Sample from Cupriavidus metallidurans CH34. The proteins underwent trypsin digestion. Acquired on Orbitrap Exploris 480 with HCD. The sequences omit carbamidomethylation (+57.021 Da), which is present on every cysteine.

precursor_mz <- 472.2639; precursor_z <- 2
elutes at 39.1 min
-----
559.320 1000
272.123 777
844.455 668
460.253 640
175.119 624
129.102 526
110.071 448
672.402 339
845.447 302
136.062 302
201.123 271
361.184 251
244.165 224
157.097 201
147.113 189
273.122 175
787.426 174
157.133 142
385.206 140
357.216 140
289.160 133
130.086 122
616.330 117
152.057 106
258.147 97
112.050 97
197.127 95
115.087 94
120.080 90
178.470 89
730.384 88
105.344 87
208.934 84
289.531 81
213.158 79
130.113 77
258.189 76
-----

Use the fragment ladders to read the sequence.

The precursor sits at m/z 472.2639 with charge 2+, so the neutral mass is 942.513 Da.

y ions: C-terminus first, starting mass water plus a proton (19.018):
y1 175.119: +156.101 = R
y 361.184: +186.065 = a gap that fits W, or A + D, or E + G (order open)
y 460.253: +99.069 = V
y 559.320: +99.067 = V
y 672.402: +113.082 = L/I
y 787.426: +115.024 = D
y 844.455: +57.029 = G
MH+ - last y ion: 99.07 = V

Take a proton (1.007) as the start and read the b series from the N-terminus:
b 157.097: +156.090 = a gap that fits R, or G + V (order open)
b 272.123: +115.026 = D
b 385.206: +113.083 = L/I

From these steps alone: VGDLVV{186.065}R. Leu and Ile weigh the same, so both are written L.

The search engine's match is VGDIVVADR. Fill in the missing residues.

Gap 186.065 -> AD (186.064)
Its calculated mass is 942.513 Da, and the precursor gives 942.513.

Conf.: confident, 99%
Peak annotations: 175.119 [y1], 361.184 [y3], 460.253 [y4], 559.320 [y5], 672.402 [y6], 787.426 [y7], 844.455 [y8], 157.097 [b2], 272.123 [b3], 385.206 [b4], 273.122 [y2-NH3], 129.102 [a2], 357.216 [a4], 213.158 [IV internal]